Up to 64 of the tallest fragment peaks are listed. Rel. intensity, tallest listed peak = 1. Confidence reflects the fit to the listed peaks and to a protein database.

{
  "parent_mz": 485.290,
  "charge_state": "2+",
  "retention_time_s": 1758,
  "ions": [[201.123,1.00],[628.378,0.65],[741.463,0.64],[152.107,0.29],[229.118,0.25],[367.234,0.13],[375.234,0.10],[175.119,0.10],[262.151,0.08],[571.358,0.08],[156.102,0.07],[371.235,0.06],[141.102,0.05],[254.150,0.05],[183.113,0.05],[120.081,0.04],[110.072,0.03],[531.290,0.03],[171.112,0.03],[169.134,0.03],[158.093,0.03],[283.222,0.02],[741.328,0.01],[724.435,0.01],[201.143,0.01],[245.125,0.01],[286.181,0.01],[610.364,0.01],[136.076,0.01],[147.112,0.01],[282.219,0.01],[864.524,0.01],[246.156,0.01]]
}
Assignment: DILGK(cr)ISR
Confidence in the match: 99%
Mods: crotonylation on K5
Share of listed intensity explained: 82%
Cleavages seen: 6 of 7
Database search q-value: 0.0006
Taxon: Escherichia coli
Order not shown by the fragments: D1-I2
Fragment matches: y1 at 175.12, y2 at 262.15, y3 at 375.23, y4 at 571.36, y4^2 at 286.18, y5 at 628.38, y6 at 741.46, y6^2 at 371.24, b2 at 229.12, y1-17 at 158.09, y2-17 at 245.13, y5-18 at 610.36, y6-17 at 724.44, a2 at 201.12, int. LG at 171.11, int. GK(cr) at 254.15, int. LGK(cr) at 367.23

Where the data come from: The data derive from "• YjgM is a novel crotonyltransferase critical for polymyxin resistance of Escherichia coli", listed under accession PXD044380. Source organism: Escherichia coli. Experimental condition: material: whole-cell protein; genotype: wild type; extract: crotonyl-lysine peptide enrichment. Digestion of the proteins employed trypsin. Instrument = Q Exactive; fragmentation = HCD.